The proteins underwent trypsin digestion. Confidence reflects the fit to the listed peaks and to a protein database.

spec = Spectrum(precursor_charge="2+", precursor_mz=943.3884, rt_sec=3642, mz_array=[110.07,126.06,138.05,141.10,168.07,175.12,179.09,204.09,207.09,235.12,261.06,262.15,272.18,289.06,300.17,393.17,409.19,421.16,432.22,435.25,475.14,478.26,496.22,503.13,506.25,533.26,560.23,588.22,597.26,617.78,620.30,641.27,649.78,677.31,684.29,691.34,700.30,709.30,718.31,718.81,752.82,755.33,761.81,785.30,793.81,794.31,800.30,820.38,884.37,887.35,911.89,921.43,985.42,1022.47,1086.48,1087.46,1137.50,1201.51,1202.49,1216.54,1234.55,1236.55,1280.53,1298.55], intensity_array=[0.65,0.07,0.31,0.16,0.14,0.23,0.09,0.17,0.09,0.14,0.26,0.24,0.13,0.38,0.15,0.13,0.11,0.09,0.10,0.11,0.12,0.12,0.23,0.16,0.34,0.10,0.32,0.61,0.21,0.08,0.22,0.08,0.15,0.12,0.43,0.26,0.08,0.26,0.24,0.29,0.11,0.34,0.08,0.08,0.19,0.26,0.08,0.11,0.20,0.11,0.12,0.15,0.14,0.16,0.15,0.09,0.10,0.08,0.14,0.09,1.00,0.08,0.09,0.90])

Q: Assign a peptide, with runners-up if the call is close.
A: IWC(+47.98)HPDTTEASTSM(+15.99)SR
Assignment confidence: highly likely, 90%

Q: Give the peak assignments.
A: 110.07 -> imm H | 175.12 -> y1+ | 235.12 -> int(HP) | 261.06 -> int(C(+47.98)H-CO) | 262.15 -> y2+ | 272.18 -> a2+ | 289.06 -> int(C(+47.98)H) | 300.17 -> b2+ | 409.19 -> y3+ | 432.22 -> y4-CH4SO+ | 475.14 -> int(WC(+47.98)H) | 496.22 -> y4+ | 533.26 -> y5-CH4SO+ | 560.23 -> a4+ | 588.22 -> b4+ | 597.26 -> y5+ | 617.78 -> y12-CH4SO++ | 620.30 -> y6-CH4SO+ | 641.27 -> y12-NH3++ | 649.78 -> y12++ | 684.29 -> y6+ | 691.34 -> y7-CH4SO+ | 709.30 -> y13-H2O++ | 718.31 -> y13++ | 718.81 -> y13++ M+1 | 755.33 -> y7+ | 761.81 -> y14-CH4SO++ | 785.30 -> y14-NH3++ | 793.81 -> y14++ | 794.31 -> y14++ M+1 | 800.30 -> b6+ | 820.38 -> y8-CH4SO+ | 884.37 -> y8+ | 921.43 -> y9-CH4SO+ | 985.42 -> y9+ | 1022.47 -> y10-CH4SO+ | 1086.48 -> y10+ | 1137.50 -> y11-CH4SO+ | 1201.51 -> y11+ | 1202.49 -> b10+ | 1234.55 -> y12-CH4SO+ | 1280.53 -> y12-H2O+ | 1298.55 -> y12+

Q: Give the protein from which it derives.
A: Sodium-dependent phosphate transport protein 2A (Slc34a1, Q60825), residues 304 to 319.

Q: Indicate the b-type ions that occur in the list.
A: b2, b4, b6 and b10.

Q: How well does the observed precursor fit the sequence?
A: The theoretical value, m/z 943.3882, yields a relative error of +0.2 ppm.

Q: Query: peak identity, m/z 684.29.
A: The signal at m/z 684.29 corresponds to y6+, namely the last 6 residues (STSMSR), charge 1+.